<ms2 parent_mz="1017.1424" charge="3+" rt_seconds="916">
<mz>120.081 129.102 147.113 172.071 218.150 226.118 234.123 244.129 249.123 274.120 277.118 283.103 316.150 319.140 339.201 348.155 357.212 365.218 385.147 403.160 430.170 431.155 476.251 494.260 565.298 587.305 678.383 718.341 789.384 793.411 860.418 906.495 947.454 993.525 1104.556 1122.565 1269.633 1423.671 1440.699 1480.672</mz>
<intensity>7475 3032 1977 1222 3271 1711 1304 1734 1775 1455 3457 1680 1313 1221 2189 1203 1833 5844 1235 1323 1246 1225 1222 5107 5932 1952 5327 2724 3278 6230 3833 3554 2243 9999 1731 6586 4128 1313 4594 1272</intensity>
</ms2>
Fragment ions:
  147.113 y(1)
  218.150 y(2)
  365.218 y(3)
  494.260 y(4)
  565.298 y(5)
  678.383 y(6)
  793.411 y(7)
  906.495 y(8)
  993.525 y(9)
  1122.565 y(10)
  1269.633 y(11)
  1440.699 y(13)
  244.129 b(2)
  357.212 b(3)
  587.305 b(5)
  718.341 b(6)
  789.384 b(7)
  860.418 b(8)
  947.454 b(9)
  1480.672 b(14)
  129.102 y(1)-H2O
  476.251 y(4)-H2O
  1104.556 y(10)-H2O
  1423.671 y(13)-NH3
  226.118 b(2)-H2O
  339.201 b(3)-H2O
  172.071 internal-GN
  249.123 internal-FE-CO
  274.120 internal-MAA
  277.118 internal-FE
  316.150 internal-SLD
  319.140 internal-GNF
  348.155 internal-AEF
  120.081 F immonium
Hits:
- DKLTEMAASSQGNFEGNFESLDLAEFAK, probability 99%
Modified residues: none; Theoretical neutral mass: 3048.4022 Da; Backbone bonds with an ion: 20 of 27; Measured neutral mass: 3048.405 Da; Residues whose order the peaks leave open: D1-K2, T4-E5, S10-F14, G16-N17

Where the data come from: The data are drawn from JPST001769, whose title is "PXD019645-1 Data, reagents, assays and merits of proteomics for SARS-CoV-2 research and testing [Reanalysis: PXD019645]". The digest was prepared with trypsin. For these measurements the instrument was Orbitrap Fusion Lumos.